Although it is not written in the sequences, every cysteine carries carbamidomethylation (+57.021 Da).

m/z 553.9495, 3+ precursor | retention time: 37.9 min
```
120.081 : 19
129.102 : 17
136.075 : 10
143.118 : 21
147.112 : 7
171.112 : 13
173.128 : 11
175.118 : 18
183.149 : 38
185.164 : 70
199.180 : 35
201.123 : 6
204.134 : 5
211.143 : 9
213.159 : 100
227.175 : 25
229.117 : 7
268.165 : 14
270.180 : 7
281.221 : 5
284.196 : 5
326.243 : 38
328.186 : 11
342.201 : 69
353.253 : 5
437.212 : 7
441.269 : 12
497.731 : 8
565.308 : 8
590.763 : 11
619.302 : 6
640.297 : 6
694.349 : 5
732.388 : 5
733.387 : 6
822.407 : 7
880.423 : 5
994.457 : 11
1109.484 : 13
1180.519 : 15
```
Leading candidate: PLGLVADGDQEKFDR (confidence 99%)
Mods: none; Chemical formula: C72H114N20O25; Monoisotopic mass: 1658.8264 Da; Explained intensity: 29%; Neutral mass: 1658.827 Da; Peptide ends: one end was not made by the enzyme; Order not fixed by the main ion series: P1-L2, G8-D9, F13-D14
Peak identities:
```
120.081 : 19 imm(F)
129.102 : 17 ?
136.075 : 10 ?
143.118 : 21 ?
147.112 : 7 ?
171.112 : 13 ?
173.128 : 11 ?
175.118 : 18 y1+
183.149 : 38 a2+
185.164 : 70 ?
199.180 : 35 ?
201.123 : 6 ?
204.134 : 5 ?
211.143 : 9 b2+
213.159 : 100 ?
227.175 : 25 ?
229.117 : 7 ?
268.165 : 14 b3+
270.180 : 7 GLV internal
281.221 : 5 ?
284.196 : 5 LGL internal
326.243 : 38 ?
328.186 : 11 ?
342.201 : 69 ?
353.253 : 5 ?
437.212 : 7 y3+
441.269 : 12 ?
497.731 : 8 y8++
565.308 : 8 y4+
590.763 : 11 y10++
619.302 : 6 ?
640.297 : 6 y11++
694.349 : 5 y5+
732.388 : 5 ?
733.387 : 6 ?
822.407 : 7 y6+
880.423 : 5 ?
994.457 : 11 y8+
1109.484 : 13 y9+
1180.519 : 15 y10+
```

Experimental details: The origin of the sample is Phaeodactylum tricornutum. Proteins were proteolysed with trypsin. For these measurements the instrument was Q Exactive Plus.